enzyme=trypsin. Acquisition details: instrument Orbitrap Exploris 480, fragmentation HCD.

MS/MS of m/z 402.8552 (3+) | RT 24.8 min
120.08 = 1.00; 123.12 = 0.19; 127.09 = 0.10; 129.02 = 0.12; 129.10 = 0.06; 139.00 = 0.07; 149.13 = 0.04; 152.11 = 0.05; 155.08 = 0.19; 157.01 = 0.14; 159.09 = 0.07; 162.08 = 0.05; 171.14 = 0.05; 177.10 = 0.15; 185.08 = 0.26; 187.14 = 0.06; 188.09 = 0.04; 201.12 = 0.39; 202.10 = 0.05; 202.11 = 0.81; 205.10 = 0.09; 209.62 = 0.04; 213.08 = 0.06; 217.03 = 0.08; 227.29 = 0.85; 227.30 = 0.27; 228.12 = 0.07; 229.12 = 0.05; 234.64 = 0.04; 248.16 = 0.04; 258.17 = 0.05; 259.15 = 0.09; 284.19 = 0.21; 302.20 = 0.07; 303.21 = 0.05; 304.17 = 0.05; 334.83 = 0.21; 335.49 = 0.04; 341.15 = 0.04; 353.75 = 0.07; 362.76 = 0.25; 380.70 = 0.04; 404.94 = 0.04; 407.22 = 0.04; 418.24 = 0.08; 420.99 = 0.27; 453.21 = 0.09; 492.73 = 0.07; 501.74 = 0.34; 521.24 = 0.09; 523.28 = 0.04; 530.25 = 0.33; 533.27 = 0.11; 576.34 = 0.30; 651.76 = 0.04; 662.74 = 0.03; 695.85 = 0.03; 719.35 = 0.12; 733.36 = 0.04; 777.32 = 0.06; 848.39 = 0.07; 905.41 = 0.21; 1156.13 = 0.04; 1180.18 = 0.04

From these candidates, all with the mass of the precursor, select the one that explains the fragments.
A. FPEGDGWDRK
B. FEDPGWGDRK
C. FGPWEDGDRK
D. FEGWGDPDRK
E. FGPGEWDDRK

E, FGPGEWDDRK.

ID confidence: 99%
Ions assigned:
ion	m/z
immonium F	120.08
y1-H2O	129.10
y2++	152.11
immonium W	159.09
a2	177.10
b2	205.10
y3++	209.62
y2	303.21
y8+++	334.83
internal GPGE	341.15
y3	418.24
y7++	453.21
y8-H2O++	492.73
y8++	501.74
y9-H2O++	521.24
y9++	530.25
y4	533.27
y5	719.35
y6	848.39
y7	905.41